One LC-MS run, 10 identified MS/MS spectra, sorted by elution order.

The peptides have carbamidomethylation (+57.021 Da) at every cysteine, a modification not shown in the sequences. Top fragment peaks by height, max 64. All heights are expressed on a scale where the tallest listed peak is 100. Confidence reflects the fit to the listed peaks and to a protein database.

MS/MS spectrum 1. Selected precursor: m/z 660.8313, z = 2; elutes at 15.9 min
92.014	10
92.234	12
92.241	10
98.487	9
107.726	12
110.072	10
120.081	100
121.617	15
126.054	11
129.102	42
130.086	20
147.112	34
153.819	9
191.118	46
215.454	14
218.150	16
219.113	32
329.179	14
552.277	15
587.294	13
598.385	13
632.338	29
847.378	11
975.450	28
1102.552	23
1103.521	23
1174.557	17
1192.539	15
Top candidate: FADEDRIQQAK
Assignment confidence: firm
Fragment matches: [(120.08, "imm. F"), (129.10, "y1-H2O"), (130.09, "y1-NH3"), (147.11, "y1"), (191.12, "a2"), (218.15, "y2"), (219.11, "b2"), (329.18, "y3-NH3"), (587.29, "y10^2"), (847.38, "b7"), (975.45, "b8"), (1102.55, "y9"), (1103.52, "b9"), (1174.56, "b10")]

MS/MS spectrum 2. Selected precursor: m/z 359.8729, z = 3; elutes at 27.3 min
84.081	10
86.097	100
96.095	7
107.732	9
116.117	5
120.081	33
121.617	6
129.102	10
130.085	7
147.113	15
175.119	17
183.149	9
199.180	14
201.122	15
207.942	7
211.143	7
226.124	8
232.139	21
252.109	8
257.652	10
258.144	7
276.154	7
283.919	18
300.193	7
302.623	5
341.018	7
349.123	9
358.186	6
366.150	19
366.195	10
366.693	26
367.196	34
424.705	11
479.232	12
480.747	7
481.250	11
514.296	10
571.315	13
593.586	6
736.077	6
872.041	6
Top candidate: NHGGIPLIEK
Assignment confidence: firm
Fragment matches: [(84.08, "imm. K-NH3"), (86.10, "imm. L/I"), (129.10, "y1-H2O"), (130.09, "y1-NH3"), (147.11, "y1"), (252.11, "b2"), (258.14, "y2-H2O"), (276.15, "y2"), (300.19, "y5^2"), (349.12, "b4-NH3"), (366.15, "b4"), (479.23, "b5")]

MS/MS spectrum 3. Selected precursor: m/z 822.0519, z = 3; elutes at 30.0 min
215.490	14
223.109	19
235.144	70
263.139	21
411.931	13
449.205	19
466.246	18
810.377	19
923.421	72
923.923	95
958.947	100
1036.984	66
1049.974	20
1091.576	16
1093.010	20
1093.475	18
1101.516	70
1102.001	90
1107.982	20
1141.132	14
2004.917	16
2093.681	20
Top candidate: YVEGVAPEEHVDRSATEEYAGR
Assignment confidence: good
Fragment matches: [(235.14, "a2"), (263.14, "b2"), (449.21, "b4"), (466.25, "y4"), (810.38, "y14^2"), (923.42, "y16^2"), (923.92, "y16^2+i"), (958.95, "y17^2"), (1036.98, "y19^2"), (1093.01, "y20-NH3^2"), (1093.48, "b10-H2O"), (1101.52, "y20^2"), (1107.98, "b20-H2O^2")]

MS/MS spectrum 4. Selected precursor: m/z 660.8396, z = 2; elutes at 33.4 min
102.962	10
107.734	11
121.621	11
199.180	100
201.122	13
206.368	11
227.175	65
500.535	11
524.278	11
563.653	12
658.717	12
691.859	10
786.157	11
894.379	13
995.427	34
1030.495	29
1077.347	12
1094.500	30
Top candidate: IIVTDM[Oxidation]DQIEK
Assignment confidence: good
Fragment matches: [(199.18, "a2"), (201.12, "internal VT"), (227.18, "b2"), (894.38, "y7"), (995.43, "y8"), (1094.50, "y9")]

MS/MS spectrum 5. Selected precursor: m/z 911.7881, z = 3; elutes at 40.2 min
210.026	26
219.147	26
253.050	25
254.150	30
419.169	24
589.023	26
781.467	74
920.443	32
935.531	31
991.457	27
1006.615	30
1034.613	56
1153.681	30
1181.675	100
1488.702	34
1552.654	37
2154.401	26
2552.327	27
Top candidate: IRVNNIAPGVFPSEM[Oxidation]TAGESDEKQK
Assignment confidence: good
Fragment matches: [(254.15, "internal PGV"), (781.47, "b7"), (920.44, "y8"), (935.53, "b9"), (991.46, "y9"), (1006.62, "a10"), (1034.61, "b10"), (1153.68, "a11"), (1181.68, "b11"), (1552.65, "y14")]

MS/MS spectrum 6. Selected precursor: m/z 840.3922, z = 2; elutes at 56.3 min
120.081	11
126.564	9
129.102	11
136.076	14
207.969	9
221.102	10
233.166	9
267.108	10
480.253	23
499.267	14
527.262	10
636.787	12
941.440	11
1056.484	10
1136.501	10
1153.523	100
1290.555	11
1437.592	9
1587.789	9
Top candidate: FLEHPDQFADAFSR
Assignment confidence: good
Fragment matches: [(120.08, "imm. F"), (233.17, "a2"), (267.11, "internal EH"), (480.25, "y4"), (499.27, "a4"), (527.26, "b4"), (636.79, "y11-H2O^2"), (941.44, "y8"), (1056.48, "y9"), (1136.50, "y10-NH3"), (1153.52, "y10")]

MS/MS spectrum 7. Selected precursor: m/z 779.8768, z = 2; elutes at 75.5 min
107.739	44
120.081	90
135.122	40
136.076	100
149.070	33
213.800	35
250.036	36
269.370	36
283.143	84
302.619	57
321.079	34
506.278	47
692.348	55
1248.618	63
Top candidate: YFNTNNIWMSLR
Assignment confidence: good
Fragment matches: [(120.08, "imm. F"), (136.08, "imm. Y"), (283.14, "a2"), (506.28, "y4"), (692.35, "y5"), (1248.62, "y10")]

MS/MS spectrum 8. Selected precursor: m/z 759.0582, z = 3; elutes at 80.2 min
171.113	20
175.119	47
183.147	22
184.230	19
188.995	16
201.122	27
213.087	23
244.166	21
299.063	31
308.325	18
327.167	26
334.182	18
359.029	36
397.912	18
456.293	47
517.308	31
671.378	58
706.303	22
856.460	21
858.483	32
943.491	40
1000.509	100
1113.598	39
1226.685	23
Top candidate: [Acetyl]-STPTQYDTIIIGSGQGGTPLAR
Assignment confidence: good
Fragment matches: [(171.11, "internal IG"), (175.12, "y1"), (213.09, "b2-H2O"), (327.17, "internal PTQ"), (456.29, "y4"), (671.38, "y7"), (706.30, "internal PTQYDT"), (856.46, "y9"), (943.49, "y10"), (1000.51, "y11"), (1113.60, "y12"), (1226.69, "y13")]

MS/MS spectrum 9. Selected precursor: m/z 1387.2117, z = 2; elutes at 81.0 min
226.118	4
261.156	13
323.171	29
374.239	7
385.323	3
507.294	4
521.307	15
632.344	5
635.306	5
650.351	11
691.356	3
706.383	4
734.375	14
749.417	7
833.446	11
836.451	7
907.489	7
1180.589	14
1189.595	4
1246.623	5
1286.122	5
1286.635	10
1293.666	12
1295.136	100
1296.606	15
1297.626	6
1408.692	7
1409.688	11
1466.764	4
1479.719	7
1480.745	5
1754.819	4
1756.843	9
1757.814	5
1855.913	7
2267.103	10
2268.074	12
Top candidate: IAPPQPSQVVNYADLGSEASVEFLNK
Assignment confidence: firm
Fragment matches: [(226.12, "internal PQ"), (261.16, "y2"), (323.17, "internal PPQ"), (374.24, "y3"), (507.29, "b5"), (521.31, "y4"), (632.34, "y5-H2O"), (650.35, "y5"), (749.42, "y6"), (836.45, "y7"), (907.49, "y8"), (1180.59, "y11"), (1189.60, "y22-NH3^2"), (1246.62, "y23^2"), (1286.12, "y24-H2O^2"), (1286.64, "y24-NH3^2"), (1293.67, "y12"), (1295.14, "y24^2"), (1408.69, "y13"), (1409.69, "y13+i"), (1479.72, "y14"), (1480.75, "b14"), (1756.84, "y16"), (1855.91, "y17"), (2267.10, "y21")]

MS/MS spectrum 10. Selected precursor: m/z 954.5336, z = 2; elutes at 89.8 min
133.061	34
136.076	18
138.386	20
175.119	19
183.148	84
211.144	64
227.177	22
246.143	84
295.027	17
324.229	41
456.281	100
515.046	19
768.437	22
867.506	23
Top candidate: LIGWANIVAGNTLEPILN
Assignment confidence: good
Fragment matches: [(133.06, "y1"), (183.15, "internal PI-CO"), (211.14, "internal PI"), (227.18, "b2"), (246.14, "y2"), (324.23, "internal PIL"), (456.28, "y4"), (768.44, "b7"), (867.51, "b8")]

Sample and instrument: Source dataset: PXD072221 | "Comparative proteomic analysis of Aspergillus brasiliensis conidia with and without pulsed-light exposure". Taxon: Aspergillus brasiliensis CBS 101740. Proteins briefly migrated in SDS-PAGE, excised as a single band, cysteines alkylated, trypsin digested; label-free LC-MS/MS on a Q Exactive HF. Sample details: strain: CBS 101740; material: conidia; treatment: pulsed light; dose: 1.24 J/cm2. Digested with trypsin. Instrument | Q Exactive HF.